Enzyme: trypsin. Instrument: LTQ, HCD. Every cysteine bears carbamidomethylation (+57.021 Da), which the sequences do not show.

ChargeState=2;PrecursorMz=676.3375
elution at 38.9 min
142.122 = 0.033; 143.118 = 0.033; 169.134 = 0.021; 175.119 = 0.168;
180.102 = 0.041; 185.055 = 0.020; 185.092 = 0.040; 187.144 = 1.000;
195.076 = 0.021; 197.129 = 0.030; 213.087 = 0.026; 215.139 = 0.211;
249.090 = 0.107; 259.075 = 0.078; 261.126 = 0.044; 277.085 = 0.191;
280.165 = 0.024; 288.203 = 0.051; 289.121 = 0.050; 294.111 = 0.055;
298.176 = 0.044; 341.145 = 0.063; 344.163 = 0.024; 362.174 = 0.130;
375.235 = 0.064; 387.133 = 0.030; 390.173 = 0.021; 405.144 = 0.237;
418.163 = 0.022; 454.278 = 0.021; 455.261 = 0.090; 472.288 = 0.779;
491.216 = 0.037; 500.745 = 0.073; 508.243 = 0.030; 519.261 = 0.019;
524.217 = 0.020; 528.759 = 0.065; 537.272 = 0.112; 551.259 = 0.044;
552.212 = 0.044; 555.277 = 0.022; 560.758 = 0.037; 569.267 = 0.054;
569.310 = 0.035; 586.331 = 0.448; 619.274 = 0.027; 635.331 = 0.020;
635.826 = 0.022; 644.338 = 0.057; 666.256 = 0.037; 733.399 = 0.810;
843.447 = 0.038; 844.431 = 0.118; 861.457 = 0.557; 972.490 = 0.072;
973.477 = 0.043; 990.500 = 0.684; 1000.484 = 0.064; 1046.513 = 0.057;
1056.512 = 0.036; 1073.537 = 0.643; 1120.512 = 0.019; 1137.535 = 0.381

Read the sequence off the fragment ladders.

At charge 2+, a precursor m/z of 676.3375 gives a neutral mass of 1350.660 Da.

y ladder, starting at 19.018 for water plus a proton, read from the C-terminus:
y1 175.119: +156.101 = R
y2 288.203: +113.084 = L/I
y3 375.235: +87.032 = S
y4 472.288: +97.053 = P
y5 586.331: +114.043 = N
y6 733.399: +147.068 = F
y7 861.457: +128.058 = Q
y8 990.500: +129.043 = E
y9 1137.535: +147.035 = M(+15.99)
Last y -> MH+ (whole peptide): 214.13 = a gap that fits L/I + T (order open)

b series (read from the N-terminus; start 1.007, a proton):
b2 215.139: +214.132 = a gap that fits L/I + T (order open)
b3 362.174: +147.035 = M(+15.99)
b4 491.216: +129.042 = E
b5 619.274: +128.058 = Q

Together the steps give {214.132}M[Oxidation]EQFNPSLR, with each open stretch written as its mass. I and L are not distinguished.

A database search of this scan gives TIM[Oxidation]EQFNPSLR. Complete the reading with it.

214.132: TI, 214.132 by calculation
Peptide mass: 1350.660 Da (calculated).

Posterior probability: 99%
Ion assignments: 187.144 a2+, 733.399 y6+, 472.288 y4+, 990.500 y8+, 1073.537 y9-CH4SO+, 861.457 y7+, 586.331 y5+, 1137.535 y9+, 405.144 int(M[Oxidation]EQ), 215.139 b2+, 277.085 int(M[Oxidation]E), 175.119 y1+, 362.174 b3+, 844.431 y7-NH3+, 537.272 y9-CH4SO++, 249.090 int(M[Oxidation]E-CO), 455.261 y4-NH3+, 259.075 int(M[Oxidation]E-H2O), 972.490 y8-H2O+, 375.235 y3+, 644.338 precursor-CH4SO++, 569.267 y9++, 288.203 y2+, 552.212 int(M[Oxidation]EQF), 298.176 b3-CH4SO+, 261.126 int(IM[Oxidation]), 973.477 y8-NH3+, 185.092 int(PS), 843.447 y7-H2O+, 491.216 b4+, 560.758 y9-NH3++, 387.133 int(M[Oxidation]EQ-H2O), 197.129 b2-H2O+, 619.274 b5+, 344.163 b3-H2O+, 555.277 b5-CH4SO+, 454.278 y4-H2O+, 1120.512 y9-NH3+